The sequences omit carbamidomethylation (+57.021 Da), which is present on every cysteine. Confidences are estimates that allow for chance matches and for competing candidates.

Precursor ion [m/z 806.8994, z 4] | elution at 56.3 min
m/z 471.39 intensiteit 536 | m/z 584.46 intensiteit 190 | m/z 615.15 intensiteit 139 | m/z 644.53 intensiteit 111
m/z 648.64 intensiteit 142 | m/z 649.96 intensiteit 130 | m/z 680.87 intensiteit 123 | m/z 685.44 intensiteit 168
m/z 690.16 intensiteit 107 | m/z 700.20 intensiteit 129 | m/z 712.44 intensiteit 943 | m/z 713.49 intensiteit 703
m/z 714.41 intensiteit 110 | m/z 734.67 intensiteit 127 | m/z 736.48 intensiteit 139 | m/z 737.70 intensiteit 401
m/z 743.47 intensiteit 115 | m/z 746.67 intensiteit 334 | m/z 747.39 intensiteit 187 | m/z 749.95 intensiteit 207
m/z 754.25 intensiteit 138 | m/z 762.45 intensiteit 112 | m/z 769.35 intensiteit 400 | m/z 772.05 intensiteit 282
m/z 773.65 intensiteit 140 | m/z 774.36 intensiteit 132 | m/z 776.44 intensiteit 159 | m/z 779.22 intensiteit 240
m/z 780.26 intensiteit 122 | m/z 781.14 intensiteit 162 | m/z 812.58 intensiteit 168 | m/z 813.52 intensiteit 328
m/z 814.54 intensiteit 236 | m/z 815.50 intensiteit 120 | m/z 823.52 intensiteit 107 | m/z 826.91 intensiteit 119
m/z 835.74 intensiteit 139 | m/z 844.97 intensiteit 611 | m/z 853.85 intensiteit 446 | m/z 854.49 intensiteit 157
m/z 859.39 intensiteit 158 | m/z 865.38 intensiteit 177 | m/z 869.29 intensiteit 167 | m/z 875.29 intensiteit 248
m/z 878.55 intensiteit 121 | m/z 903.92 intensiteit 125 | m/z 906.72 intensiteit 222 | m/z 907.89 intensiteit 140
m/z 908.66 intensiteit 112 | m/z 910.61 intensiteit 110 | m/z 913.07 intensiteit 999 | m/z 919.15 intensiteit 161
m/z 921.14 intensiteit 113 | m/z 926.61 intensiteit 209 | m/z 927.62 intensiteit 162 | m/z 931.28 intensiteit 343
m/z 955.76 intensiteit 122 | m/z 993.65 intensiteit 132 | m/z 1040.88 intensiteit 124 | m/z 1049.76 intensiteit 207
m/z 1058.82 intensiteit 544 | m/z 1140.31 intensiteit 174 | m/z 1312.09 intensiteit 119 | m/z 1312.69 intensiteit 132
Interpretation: TSLGSGFGSPSVTDSRPLNPSAYSSSTLPAQR
Confidence: very high
Modifications: none; Chemical formula: C137H218N40O50; Monoisotopic mass: 3223.5745 Da; Matched intensity: 23%; Source protein: Plakophilin-4 (Pkp4, Q68FH0); Neutral mass: 3223.568 Da
Fragment matches: 844.97 = y16++, 1058.82 = b22++, 471.39 = y4+, 769.35 = b16++, 931.28 = b19++, 584.46 = y5+, 1140.31 = b23++, 685.44 = y6+, 776.44 = b9-H2O+, 859.39 = y8+ or y25+++

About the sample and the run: The study covers Mus musculus and Rattus norvegicus. Recorded for this sample: material: brain membrane fraction; treatment: affinity purification with anti-NRX1A; method: Orbitrap Elite, CID top10. Protease for the digest: trypsin. Fragmentation technique: CID. Low-resolution MS/MS; allow 0.5 m/z on fragment masses.